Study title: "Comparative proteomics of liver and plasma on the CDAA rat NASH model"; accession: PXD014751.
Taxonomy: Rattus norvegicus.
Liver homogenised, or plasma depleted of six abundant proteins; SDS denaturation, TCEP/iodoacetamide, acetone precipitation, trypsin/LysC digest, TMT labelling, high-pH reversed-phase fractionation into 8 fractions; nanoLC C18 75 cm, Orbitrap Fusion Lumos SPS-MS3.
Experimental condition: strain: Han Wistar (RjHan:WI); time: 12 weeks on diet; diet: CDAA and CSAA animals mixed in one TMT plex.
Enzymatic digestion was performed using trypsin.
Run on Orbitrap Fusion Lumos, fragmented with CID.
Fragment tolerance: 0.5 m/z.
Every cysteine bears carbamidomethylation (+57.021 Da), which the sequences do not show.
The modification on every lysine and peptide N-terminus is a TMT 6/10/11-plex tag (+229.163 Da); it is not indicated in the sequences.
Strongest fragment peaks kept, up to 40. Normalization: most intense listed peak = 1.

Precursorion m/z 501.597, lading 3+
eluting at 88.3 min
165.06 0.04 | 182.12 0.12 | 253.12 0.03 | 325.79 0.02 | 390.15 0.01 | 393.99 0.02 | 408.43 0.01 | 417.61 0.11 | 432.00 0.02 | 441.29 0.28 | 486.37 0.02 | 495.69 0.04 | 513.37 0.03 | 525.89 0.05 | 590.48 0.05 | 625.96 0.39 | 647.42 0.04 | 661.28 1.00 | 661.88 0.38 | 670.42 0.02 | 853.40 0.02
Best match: ALVHERDEAAY
Est. probability: 99%
Runners-up: none in contention
Calculated mass: 1501.7728 Da; Share of listed intensity explained: 78%; Order not fixed by the main ion series: A1-V3, E5-D7
Labelled peaks:
165.06 0.04 "?" | 182.12 0.12 "y1" | 253.12 0.03 "y2" | 325.79 0.02 "b4^2+" | 390.15 0.01 "?" | 393.99 0.02 "b8^3+" | 408.43 0.01 "?" | 417.61 0.11 "b9^3+" | 432.00 0.02 "?" | 441.29 0.28 "b10^3+" | 486.37 0.02 "?" | 495.69 0.04 "?" | 513.37 0.03 "b3" | 525.89 0.05 "b7^2+" | 590.48 0.05 "b8^2+" | 625.96 0.39 "b9^2+" | 647.42 0.04 "?" | 661.28 1.00 "b10^2+" | 661.88 0.38 "?" | 670.42 0.02 "?" | 853.40 0.02 "y7"